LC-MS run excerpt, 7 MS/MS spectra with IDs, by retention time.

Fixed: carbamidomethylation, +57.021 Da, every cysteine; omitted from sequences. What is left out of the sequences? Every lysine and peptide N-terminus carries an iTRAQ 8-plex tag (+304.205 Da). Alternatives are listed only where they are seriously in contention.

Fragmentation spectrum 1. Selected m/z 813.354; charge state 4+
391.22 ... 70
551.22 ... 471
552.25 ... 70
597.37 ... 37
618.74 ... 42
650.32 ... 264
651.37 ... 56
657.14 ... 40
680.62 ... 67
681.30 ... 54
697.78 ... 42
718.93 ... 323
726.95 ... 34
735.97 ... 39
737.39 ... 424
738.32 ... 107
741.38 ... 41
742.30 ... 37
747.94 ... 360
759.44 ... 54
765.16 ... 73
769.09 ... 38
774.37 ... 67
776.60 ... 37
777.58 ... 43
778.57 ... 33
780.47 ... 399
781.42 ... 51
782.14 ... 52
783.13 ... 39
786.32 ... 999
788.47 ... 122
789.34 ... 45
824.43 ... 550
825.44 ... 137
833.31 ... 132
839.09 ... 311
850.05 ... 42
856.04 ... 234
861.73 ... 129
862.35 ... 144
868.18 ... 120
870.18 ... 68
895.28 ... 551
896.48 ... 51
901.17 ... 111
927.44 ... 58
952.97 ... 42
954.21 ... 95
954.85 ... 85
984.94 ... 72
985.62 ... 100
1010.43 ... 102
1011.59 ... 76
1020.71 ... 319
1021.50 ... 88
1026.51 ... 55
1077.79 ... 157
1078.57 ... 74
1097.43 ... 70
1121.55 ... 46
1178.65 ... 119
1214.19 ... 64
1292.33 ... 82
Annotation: y3+ +SER at 391.22; y4+ +C at 551.22; y5+ +V at 650.32; y6+ +S at 737.39; y7+ +S at 824.43; y8+ +A at 895.28; y9+ +D at 1010.43; y10+ +S at 1097.43; b3+ +RRY at 780.47; b9++ at 769.09; b12++ +SDD at 927.44; b13++ +D at 984.94; b14++ +A at 1020.71; b15++ +N at 1077.79; b15+++ at 718.93; b17++ +SD at 1178.65; b17+++ at 786.32; b18++ +A at 1214.19; b19+++ +S at 839.09; b22+++ +SVC at 954.21; b20-H2O++ at 1292.33; b16+++ or y14-H2O++ at 747.94; y4+ isotope at 552.25; y5+ isotope at 651.37; y6+ isotope at 738.32; b3+ isotope at 781.42; y7+ isotope at 825.44; y8+ isotope at 896.48; y9+ isotope at 1011.59
Best hit: RRYEPYGM[Oxidation]YSDDDANSDASSVCSER
Reliability: 0.99

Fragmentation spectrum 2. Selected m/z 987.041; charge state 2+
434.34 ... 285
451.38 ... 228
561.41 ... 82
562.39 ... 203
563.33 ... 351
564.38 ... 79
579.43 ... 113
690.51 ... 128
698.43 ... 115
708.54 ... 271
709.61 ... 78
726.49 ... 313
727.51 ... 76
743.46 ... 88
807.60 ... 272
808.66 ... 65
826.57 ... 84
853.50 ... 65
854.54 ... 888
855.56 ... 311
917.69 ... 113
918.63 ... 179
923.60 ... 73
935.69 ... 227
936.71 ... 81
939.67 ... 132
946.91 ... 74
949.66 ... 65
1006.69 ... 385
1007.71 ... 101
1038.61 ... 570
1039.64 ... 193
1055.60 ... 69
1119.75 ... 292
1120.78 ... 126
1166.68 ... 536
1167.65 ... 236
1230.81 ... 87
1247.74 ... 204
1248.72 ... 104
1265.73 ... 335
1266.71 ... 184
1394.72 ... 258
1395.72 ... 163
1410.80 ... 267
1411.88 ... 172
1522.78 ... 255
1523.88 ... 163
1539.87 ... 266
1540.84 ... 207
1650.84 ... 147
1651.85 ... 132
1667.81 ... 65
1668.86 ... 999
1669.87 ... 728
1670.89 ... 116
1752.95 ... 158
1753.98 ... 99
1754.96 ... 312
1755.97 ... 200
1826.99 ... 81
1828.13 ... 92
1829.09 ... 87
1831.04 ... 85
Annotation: y1+ +K at 451.38; y2+ +Q at 579.43; y3+ +E at 708.54; y4+ +V at 807.60; y5+ +Q at 935.69; y6+ +A at 1006.69; y7+ +L at 1119.75; y9+ +YQ at 1410.80; y10+ +E at 1539.87; b1+ +E at 434.34; b2+ +E at 563.33; b3+ +Y at 726.49; b4+ +Q at 854.54; b6+ +LA at 1038.61; b7+ +Q at 1166.68; b8+ +V at 1265.73; b9+ +E at 1394.72; b10+ +Q at 1522.78; y2-H2O+ at 561.41; y2-NH3+ at 562.39; y3-H2O+ at 690.51; y5-H2O+ at 917.69; y5-NH3+ at 918.63; y8-NH3+ at 1230.81; b5-H2O+ at 949.66; a3+ at 698.43; a4+ at 826.57; y8+ or b8-H2O+ at 1247.74; b2+ isotope at 564.38; y3+ isotope at 709.61; b3+ isotope at 727.51; y4+ isotope at 808.66; b4+ isotope at 855.56; y5+ isotope at 936.71; y6+ isotope at 1007.71; b6+ isotope at 1039.64; y7+ isotope at 1120.78; b7+ isotope at 1167.65; b8+ isotope at 1266.71; b9+ isotope at 1395.72; y9+ isotope at 1411.88; b10+ isotope at 1523.88; y10+ isotope at 1540.84
Best hit: EEYQLAQVEQK
Reliability: 0.99

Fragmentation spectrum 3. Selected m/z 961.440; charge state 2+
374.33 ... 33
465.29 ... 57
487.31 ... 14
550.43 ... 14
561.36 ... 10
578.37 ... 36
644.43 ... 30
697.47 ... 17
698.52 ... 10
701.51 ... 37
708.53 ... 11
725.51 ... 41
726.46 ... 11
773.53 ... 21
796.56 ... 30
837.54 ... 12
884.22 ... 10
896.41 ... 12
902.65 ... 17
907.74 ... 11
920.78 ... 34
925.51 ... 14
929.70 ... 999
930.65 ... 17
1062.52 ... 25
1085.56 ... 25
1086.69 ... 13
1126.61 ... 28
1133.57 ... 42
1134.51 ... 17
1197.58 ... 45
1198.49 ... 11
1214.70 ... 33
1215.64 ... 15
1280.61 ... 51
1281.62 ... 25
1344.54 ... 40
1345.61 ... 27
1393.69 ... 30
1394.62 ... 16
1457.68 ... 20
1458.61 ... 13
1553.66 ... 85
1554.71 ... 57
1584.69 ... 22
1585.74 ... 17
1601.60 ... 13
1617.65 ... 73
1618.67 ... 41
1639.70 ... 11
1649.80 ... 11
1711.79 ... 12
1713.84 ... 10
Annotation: y9+ at 1126.61; y10+ +A at 1197.58; y11+ +F at 1344.54; y12+ +I at 1457.68; b1+ +C at 465.29; b2+ +I at 578.37; b3+ +F at 725.51; b4+ +A at 796.56; b6+ +CE at 1085.56; b7+ +E at 1214.70; a2+ at 550.43; a3+ at 697.47; b3+ isotope at 726.46; b6+ isotope at 1086.69; y10+ isotope at 1198.49; b7+ isotope at 1215.64; y11+ isotope at 1345.61; y12+ isotope at 1458.61
Best hit: CIFACEEM[Oxidation]TGEVR
Reliability: 0.90

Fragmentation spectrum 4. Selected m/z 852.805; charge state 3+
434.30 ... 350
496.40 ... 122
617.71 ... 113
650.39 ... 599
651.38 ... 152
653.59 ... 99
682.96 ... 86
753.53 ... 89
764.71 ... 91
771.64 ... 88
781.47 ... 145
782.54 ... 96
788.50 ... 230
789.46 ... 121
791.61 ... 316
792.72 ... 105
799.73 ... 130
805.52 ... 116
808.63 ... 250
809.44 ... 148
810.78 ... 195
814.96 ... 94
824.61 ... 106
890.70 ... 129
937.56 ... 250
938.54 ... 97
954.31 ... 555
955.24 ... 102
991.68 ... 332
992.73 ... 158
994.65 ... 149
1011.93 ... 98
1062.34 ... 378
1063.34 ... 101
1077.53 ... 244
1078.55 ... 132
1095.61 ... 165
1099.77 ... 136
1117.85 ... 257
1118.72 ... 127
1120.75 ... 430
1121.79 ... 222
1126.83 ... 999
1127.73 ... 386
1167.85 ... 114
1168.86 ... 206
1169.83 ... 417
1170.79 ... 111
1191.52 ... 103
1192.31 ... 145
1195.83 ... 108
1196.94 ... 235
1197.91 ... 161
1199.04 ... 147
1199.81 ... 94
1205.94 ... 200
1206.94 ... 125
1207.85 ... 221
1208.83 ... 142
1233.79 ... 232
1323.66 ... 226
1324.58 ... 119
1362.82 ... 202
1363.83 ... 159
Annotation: y4+ at 791.61; y5+ +V at 890.70; y6+ +T at 991.68; y6++ at 496.40; y7+ +E at 1120.75; y8+ +I at 1233.79; y9+ +E at 1362.82; y12++ +GTV at 810.78; y15++ +GTE at 954.31; y16++ +D at 1011.93; y17++ +T at 1062.34; b1+ +E at 434.30; b3+ +TD at 650.39; b6+ +GTE at 937.56; b7+ +G at 994.65; b8+ +T at 1095.61; b10+ +VE at 1323.66; b15++ at 1099.77; b8-H2O+ at 1077.53; y14+++ or y8++ at 617.71; b3+ isotope at 651.38; y4+ isotope at 792.72; b6+ isotope at 938.54; y6+ isotope at 992.73; b8-H2O+ isotope at 1078.55; y7+ isotope at 1121.79; b10+ isotope at 1324.58; y9+ isotope at 1363.83
Best hit: ETDGTEGTVEIETVKLAR
Reliability: 0.99

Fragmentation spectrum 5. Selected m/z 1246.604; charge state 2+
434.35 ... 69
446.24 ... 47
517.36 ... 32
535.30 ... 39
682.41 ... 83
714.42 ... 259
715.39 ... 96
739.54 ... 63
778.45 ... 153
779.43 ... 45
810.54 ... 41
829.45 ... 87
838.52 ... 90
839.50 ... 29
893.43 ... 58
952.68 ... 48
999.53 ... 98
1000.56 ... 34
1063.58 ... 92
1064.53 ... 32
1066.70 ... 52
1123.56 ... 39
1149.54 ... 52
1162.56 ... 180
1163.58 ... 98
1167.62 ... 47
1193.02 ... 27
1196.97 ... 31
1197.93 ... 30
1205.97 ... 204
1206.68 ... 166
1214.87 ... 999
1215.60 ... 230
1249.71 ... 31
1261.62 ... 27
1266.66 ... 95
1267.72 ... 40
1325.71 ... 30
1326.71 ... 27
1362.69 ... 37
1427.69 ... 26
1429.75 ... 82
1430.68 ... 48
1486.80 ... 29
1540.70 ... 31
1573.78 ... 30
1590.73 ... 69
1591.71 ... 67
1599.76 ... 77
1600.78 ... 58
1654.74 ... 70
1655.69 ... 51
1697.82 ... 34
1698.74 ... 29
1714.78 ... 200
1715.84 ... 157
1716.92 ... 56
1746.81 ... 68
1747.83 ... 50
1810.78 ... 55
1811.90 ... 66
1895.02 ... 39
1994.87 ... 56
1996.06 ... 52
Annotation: y4+ at 446.24; y7+ +AM[Oxidation]N at 778.45; y8+ +D at 893.43; y10+ +GI at 1063.58; y12+ +VY at 1325.71; y14+ +NT at 1540.70; y15+ +N at 1654.74; y17+ +GV at 1810.78; b1+ +E at 434.35; b2+ +T at 535.30; b3+ +F at 682.41; b4+ +G at 739.54; b5+ +V at 838.52; b6+ +N at 952.68; b7+ +N at 1066.70; b8+ +T at 1167.62; b9+ +V at 1266.66; b10+ +Y at 1429.75; b11+ +G at 1486.80; b12+ +I at 1599.76; b13+ +D at 1714.78; b2-H2O+ at 517.36; b8-H2O+ at 1149.54; b9-NH3+ at 1249.71; b13-NH3+ at 1697.82; a5+ at 810.54; y7+ isotope at 779.43; b5+ isotope at 839.50; y10+ isotope at 1064.53; b9+ isotope at 1267.72; y12+ isotope at 1326.71; b10+ isotope at 1430.68; b12+ isotope at 1600.78; y15+ isotope at 1655.69; b13-NH3+ isotope at 1698.74; b13+ isotope at 1715.84; y17+ isotope at 1811.90
Best hit: ETFGVNNTVYGIDAM[Oxidation]NPSSR
Reliability: 0.99

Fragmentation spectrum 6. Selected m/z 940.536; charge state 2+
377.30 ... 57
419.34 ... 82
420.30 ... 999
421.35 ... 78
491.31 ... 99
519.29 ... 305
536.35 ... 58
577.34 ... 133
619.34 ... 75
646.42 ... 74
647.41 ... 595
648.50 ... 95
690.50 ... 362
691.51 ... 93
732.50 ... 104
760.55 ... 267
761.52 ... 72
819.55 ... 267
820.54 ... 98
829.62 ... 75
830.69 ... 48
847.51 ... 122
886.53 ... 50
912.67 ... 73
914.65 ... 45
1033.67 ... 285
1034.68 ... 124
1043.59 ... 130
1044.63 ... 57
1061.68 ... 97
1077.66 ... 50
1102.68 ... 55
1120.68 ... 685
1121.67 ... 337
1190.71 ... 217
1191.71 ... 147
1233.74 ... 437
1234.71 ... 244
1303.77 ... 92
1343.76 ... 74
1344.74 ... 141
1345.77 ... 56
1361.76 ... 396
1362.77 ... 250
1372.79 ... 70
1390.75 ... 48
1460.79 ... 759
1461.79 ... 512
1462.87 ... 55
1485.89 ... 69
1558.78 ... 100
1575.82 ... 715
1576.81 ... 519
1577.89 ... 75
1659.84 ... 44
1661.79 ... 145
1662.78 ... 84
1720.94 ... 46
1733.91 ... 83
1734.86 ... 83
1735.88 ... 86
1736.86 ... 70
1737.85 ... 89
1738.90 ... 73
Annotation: y3+ +TTR at 377.30; y5+ +SI at 577.34; y6+ +L at 690.50; y7+ +E at 819.55; y9+ +TI at 1033.67; y10+ +S at 1120.68; y11+ +L at 1233.74; y12+ +Q at 1361.76; y13+ +V at 1460.79; b1+ +D at 420.30; b2+ +V at 519.29; b3+ +Q at 647.41; b4+ +L at 760.55; b5+ +S at 847.51; b7+ +TI at 1061.68; b8+ +E at 1190.71; b9+ +L at 1303.77; b10+ +S at 1390.75; y8-H2O+ at 914.65; y10-H2O+ at 1102.68; y12-H2O+ at 1343.76; y12-NH3+ at 1344.74; b5-H2O+ at 829.62; b7-H2O+ at 1043.59; b10-H2O+ at 1372.79; b11-H2O+ at 1485.89; a2+ at 491.31; a3+ at 619.34; a4+ at 732.50; b1+ isotope at 421.35; b3+ isotope at 648.50; y6+ isotope at 691.51; b4+ isotope at 761.52; y7+ isotope at 820.54; b5-H2O+ isotope at 830.69; y9+ isotope at 1034.68; y10+ isotope at 1121.67; b8+ isotope at 1191.71; y11+ isotope at 1234.71; y12-NH3+ isotope at 1345.77; y12+ isotope at 1362.77; y13+ isotope at 1461.79
Best hit: DVQLSTIELSITTR
Reliability: 0.99

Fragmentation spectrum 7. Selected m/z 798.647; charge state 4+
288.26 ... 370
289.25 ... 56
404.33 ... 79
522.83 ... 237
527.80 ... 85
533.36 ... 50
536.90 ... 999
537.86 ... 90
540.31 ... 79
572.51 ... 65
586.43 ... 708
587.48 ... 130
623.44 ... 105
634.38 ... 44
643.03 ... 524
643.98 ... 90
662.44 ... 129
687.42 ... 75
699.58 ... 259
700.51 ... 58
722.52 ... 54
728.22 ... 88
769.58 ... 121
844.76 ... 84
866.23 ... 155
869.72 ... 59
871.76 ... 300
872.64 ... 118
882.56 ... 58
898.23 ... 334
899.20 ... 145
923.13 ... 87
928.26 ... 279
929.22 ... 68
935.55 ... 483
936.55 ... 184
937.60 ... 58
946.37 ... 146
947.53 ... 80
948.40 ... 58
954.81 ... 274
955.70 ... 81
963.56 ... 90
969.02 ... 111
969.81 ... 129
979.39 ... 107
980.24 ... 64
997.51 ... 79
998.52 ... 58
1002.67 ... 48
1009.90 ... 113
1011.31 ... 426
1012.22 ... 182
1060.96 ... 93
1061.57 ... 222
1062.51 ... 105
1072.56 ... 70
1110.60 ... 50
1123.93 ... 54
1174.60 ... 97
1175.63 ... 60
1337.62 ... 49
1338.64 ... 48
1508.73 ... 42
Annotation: y2+ +LR at 288.26; y4+ +HD at 540.31; y5+ +M[Oxidation] at 687.42; y7+ +CV at 946.37; y8+ +D at 1061.57; y9+ +L at 1174.60; y10+ +Y at 1337.62; y14++ at 869.72; y15++ +G at 898.23; y16++ +L at 954.81; y17++ +I at 1011.31; y18++ +V at 1060.96; b1+ +V at 404.33; b2+ +E at 533.36; b3+ +E at 662.44; b6+ +SGE at 935.55; b7+ +H at 1072.56; b7++ at 536.90; b8++ +V at 586.43; b9++ +I at 643.03; b10++ +L at 699.58; b11++ +G at 728.22; b14++ +TGE at 871.76; b15++ +L at 928.26; b16++ +Y at 1009.90; b18++ +LD at 1123.93; b23+++ at 969.02; b12-H2O++ at 769.58; a3+ at 634.38; b6+ isotope at 936.55; y7+ isotope at 947.53; y8+ isotope at 1062.51; y9+ isotope at 1175.63; y10+ isotope at 1338.64
Best hit: VEESGEHVILGTGELYLDCVM[Oxidation]HDLR
Reliability: 0.99

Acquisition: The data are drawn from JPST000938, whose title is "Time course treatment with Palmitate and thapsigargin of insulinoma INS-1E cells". The sample comes from Rattus rattus. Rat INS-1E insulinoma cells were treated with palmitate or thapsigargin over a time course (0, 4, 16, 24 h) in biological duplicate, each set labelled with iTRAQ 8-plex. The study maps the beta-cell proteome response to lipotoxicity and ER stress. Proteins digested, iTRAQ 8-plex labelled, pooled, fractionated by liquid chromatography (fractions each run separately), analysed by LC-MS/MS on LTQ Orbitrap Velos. Sample conditions: material: INS-1E insulinoma cells; strain: INS-1E. The protein sample was treated with trypsin for digestion. The measurements used LTQ Orbitrap Velos as the mass spectrometer and CID for fragmentation. The fragment scans are low resolution (about ±0.5 m/z).